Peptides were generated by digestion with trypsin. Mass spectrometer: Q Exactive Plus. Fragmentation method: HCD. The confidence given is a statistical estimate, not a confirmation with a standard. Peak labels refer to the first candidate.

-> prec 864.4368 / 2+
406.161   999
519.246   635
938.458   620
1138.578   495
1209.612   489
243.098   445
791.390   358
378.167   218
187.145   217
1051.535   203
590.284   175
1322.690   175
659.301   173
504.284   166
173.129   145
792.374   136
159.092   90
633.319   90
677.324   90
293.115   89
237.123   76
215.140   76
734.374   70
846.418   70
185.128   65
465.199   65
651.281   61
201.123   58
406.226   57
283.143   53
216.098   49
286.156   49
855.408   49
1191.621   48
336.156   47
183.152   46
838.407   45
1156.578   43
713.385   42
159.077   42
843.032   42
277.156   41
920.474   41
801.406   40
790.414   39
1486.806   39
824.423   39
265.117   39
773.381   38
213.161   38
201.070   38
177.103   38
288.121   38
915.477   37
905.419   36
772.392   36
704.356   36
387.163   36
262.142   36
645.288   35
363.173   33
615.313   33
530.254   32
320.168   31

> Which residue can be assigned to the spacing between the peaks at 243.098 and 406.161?
The gap amounts to 163.063; the matching residue is tyrosine (Y) at residue mass 163.063.

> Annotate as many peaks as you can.
159.077: internal-AS | 173.129: internal-SI-CO | 185.128: internal-LA | 201.123: internal-SI | 243.098: b(2) | 262.142: y(2) | 265.117: internal-EY-CO | 277.156: internal-YL | 288.121: internal-GTE | 293.115: internal-EY | 378.167: a(3) | 406.161: b(3) | 504.284: y(3) | 519.246: b(4) | 530.254: internal-GTEK(gg) | 590.284: b(5) | 615.313: y(4)-H2O | 633.319: y(4) | 659.301: b(6)-H2O | 677.324: b(6) | 734.374: y(5) | 772.392: b(7)-H2O | 773.381: y(6)-H2O | 791.390: y(6) | 938.458: y(7) | 1051.535: y(8) | 1138.578: y(9) | 1191.621: y(10)-H2O | 1209.612: y(10) | 1322.690: y(11)

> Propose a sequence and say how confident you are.
  (ac)-AEYLASIFGTEK(gg)DK | 90%

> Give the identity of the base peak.
The identity of the m/z 406.161 peak is b(3): the first 3 residues (AEY), charge 1+.

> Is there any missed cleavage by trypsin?
It has none.